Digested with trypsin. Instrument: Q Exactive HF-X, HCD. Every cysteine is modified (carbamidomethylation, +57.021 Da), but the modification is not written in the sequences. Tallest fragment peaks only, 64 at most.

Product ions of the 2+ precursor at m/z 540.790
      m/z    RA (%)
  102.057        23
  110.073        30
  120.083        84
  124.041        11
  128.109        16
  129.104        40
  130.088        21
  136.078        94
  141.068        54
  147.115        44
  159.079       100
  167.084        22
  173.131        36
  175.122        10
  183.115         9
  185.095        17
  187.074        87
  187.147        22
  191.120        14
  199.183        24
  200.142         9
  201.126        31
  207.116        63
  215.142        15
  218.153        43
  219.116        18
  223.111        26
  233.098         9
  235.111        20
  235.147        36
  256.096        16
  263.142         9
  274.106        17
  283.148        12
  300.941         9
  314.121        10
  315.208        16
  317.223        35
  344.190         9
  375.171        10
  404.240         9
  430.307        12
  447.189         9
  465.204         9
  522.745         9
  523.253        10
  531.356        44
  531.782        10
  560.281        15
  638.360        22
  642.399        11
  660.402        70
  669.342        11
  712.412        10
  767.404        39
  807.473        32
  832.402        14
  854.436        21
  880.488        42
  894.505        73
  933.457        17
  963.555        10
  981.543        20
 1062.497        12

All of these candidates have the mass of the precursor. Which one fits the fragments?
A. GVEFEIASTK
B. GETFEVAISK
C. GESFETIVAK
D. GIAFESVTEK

C

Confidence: 0.99
Peaks accounted for:
mz,ion
147.115,y1
218.153,y2
317.223,y3
430.307,y4
531.356,y5
660.402,y6
807.473,y7
404.240,y7²⁺
894.505,y8
187.074,b2
274.106,b3
129.104,y1-H2O
130.088,y1-NH3
200.142,y2-H2O
201.126,y2-NH3
256.096,b3-H2O
159.079,a2
531.782,precursor-H2O²⁺
187.147,TI-CO internal
207.116,SF-CO internal
215.142,TI internal
235.111,SF internal
465.204,SFET internal
102.057,imm. E
120.083,imm. F
Probable co-eluting peptide: VTIETNYLK (2+, m/z 540.81): y5 638.360, y6 767.404, y7 880.488, y8 981.543